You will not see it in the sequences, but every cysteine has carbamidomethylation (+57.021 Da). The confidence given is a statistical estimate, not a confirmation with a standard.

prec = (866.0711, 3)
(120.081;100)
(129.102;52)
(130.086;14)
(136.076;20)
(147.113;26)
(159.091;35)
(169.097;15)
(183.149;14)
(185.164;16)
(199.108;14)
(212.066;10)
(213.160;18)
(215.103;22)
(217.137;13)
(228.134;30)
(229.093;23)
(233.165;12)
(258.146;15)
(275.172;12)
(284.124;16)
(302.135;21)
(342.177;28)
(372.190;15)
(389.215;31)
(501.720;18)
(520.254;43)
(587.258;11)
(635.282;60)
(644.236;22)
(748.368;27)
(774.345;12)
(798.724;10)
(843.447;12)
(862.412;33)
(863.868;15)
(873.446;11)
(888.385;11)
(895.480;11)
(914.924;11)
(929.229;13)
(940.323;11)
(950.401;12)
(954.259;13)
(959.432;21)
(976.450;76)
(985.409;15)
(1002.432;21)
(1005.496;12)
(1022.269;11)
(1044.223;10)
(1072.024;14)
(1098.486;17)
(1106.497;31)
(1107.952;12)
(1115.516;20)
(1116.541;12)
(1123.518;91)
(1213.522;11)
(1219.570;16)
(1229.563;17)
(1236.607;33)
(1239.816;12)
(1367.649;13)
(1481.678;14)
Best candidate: VDSMNNLNNLNMLFNNLDMNQK, very high, 99%
Modified residues: none
Molecular formula: C107H174N32O37S3
Monoisotopic mass: 2595.1880 Da
Share of listed intensity explained: 71%
Taxon: Trichoplusia ni
Precursor neutral mass: 2595.191 Da
Order taken from the database: V1-D2, M4-L7
Peak annotations: {"120.081": "imm(F)", "129.102": "y1-H2O", "130.086": "y1-NH3", "147.113": "y1", "215.103": "b2", "228.134": "int. NL", "229.093": "int. NN", "258.146": "y2-NH3", "275.172": "y2", "284.124": "b3-H2O", "302.135": "b3", "342.177": "int. NNL", "372.190": "y3-NH3", "389.215": "y3", "520.254": "y4", "635.282": "y5", "644.236": "b6-NH3", "748.368": "y6", "774.345": "b7", "862.412": "y7", "888.385": "b8", "959.432": "y8-NH3", "976.450": "y8", "985.409": "b9-NH3", "1002.432": "b9", "1098.486": "b10-NH3", "1106.497": "y9-NH3", "1115.516": "b10", "1123.518": "y9", "1219.570": "y10-NH3", "1229.563": "b11", "1236.607": "y10", "1367.649": "y11", "1481.678": "y12"}

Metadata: Taxonomy: Trichoplusia ni. The sample: strain: High Five cells; material: purified recombinant human UBR4/KCMF1/CALM1 complex with copurified insect proteins; extract: HisTrap affinity and size-exclusion purification. Proteins were cut into peptides with trypsin. Instrument: Orbitrap Exploris 480 (fragmentation by HCD).